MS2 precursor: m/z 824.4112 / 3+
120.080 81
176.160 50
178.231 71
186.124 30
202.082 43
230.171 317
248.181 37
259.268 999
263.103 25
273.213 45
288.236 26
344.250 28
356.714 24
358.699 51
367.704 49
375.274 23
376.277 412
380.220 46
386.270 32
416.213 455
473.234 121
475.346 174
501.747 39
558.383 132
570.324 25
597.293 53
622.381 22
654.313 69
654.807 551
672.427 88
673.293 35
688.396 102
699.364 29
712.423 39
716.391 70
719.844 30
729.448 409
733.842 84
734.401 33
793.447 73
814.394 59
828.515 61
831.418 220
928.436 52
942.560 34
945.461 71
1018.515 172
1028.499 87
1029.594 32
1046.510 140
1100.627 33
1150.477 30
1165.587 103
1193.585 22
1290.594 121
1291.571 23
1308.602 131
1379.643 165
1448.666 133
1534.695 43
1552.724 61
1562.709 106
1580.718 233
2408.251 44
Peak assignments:
y1: 376.277
y2: 475.346
y3: 622.381
y5: 793.447
b1: 386.270
b4: 716.391
b4 2+: 358.699
b9 2+: 654.313
y3-CH4SO: 558.383
y4-CH4SO: 672.427
y5-CH4SO: 729.448
y6-CH4SO: 828.515
y7-CH4SO: 942.560
y8-CH4SO: 1029.594
y9-CH4SO: 1100.627
b3-NH3: 570.324
b4-NH3: 699.364
b7-NH3: 1028.499
b9-NH3: 1290.594
b11-NH3: 1448.666
b12-NH3: 1562.709
a4: 688.396
imm(F): 120.080
intact tag: 230.171
Candidate sequences:
1) [TMT6plex]-RNSENNTFDASNVGNM[Oxidation]VK[TMT6plex] (probable, 90%)
Modifications: a TMT 6/10/11-plex tag on the N-terminus, oxidation on M16 and a TMT 6/10/11-plex tag on K18
Chemical formula: C96[13C]8H169N29[15N]2O36S
Theoretical neutral mass: 2470.2276 Da
Mass error: -6.4 ppm
Cleavages seen: 7 of 17
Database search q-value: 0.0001
Protein: Uncharacterized protein YhcM (yhcM, P54597)
Precursor neutral mass: 2470.212 Da
Residues the ladder does not order: N2-E4, N5-D9, A10-V13, G14-N15

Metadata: This one is from Bacillus subtilis PY79. Digestion: trypsin. Mass spectrometer used: Orbitrap Fusion.